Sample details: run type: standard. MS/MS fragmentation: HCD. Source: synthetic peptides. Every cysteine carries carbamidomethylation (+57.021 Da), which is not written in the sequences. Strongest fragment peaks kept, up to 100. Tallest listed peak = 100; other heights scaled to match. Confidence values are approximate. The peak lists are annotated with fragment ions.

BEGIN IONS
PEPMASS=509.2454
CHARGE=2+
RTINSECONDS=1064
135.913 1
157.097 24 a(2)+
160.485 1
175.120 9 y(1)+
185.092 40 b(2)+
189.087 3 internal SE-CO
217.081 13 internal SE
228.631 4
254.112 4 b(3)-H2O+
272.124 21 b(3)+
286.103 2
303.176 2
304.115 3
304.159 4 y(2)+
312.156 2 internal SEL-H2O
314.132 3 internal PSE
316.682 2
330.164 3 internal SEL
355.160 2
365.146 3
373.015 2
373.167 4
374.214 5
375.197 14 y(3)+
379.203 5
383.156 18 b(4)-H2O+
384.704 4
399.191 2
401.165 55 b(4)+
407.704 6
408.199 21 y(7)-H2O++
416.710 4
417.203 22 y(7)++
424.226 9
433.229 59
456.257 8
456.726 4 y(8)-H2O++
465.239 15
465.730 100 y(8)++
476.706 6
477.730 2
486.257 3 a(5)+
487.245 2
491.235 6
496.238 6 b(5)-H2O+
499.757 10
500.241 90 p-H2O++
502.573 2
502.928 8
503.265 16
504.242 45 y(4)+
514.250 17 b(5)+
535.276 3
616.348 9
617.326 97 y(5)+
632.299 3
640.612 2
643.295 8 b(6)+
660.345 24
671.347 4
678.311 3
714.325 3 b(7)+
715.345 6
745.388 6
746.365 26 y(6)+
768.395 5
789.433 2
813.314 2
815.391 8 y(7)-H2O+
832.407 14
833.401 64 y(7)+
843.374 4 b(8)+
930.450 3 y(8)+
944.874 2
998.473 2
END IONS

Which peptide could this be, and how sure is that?
SPSELEAER
Match confidence: 99%
Also possible: none